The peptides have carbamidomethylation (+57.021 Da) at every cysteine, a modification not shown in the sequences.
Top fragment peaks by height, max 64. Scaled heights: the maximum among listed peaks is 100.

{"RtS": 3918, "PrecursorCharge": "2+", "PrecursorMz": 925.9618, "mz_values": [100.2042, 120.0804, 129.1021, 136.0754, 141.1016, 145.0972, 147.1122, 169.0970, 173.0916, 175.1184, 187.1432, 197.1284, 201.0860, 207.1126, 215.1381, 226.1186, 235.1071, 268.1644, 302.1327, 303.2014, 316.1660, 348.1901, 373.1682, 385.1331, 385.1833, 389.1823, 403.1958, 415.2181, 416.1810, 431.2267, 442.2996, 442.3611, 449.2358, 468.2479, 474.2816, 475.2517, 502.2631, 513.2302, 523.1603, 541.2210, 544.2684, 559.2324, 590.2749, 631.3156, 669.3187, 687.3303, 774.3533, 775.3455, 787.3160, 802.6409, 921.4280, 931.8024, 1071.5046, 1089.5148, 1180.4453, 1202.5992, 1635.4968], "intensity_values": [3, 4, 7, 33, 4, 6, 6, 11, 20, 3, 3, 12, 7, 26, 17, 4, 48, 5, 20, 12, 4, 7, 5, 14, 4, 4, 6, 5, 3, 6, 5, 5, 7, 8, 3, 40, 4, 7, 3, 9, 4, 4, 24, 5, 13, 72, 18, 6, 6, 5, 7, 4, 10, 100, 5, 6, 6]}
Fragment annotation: y1 (147.1122); y3 (303.2014); y5 (475.2517); y6 (590.2749); y7 (687.3303); y8 (774.3533); y9 (921.4280); y11 (1089.5148); y12 (1202.5992); b2 (235.1071); b3 (348.1901); b4 (449.2358); y1-H2O (129.1021); y7-H2O (669.3187); y11-H2O (1071.5046); b4-H2O (431.2267); b5-H2O (502.2631); a2 (207.1126); PA-CO internal (141.1016); TA-CO internal (145.0972); PA internal (169.0970); TA internal (173.0916); IT-CO internal (187.1432); IT-H2O internal (197.1284); AE internal (201.0860); IT internal (215.1381); TAE internal (302.1327); PAF internal (316.1660); PN(deam)GD internal (385.1331); PAFS internal (403.1958); ITAE internal (415.2181); PN(deam)GDGV internal (541.2210); imm F (120.0804); imm Y (136.0754)
Putative IDs: {"AYITAELPAFSPN(deam)GDGVK": "high"}
Modifications: deamidation on N13 | Explained intensity: 84% | Backbone bonds with an ion: 12 of 17 | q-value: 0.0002 | From protein: OmpA-like domain-containing protein (HMPREF9195_00885, A0AA87NSX2) | Observed mass: 1849.909 Da

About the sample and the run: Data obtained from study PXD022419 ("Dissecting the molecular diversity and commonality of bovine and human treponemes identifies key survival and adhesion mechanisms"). Recorded for this sample: material: cell pellet. The protease used was trypsin. These spectra were measured on Q Exactive.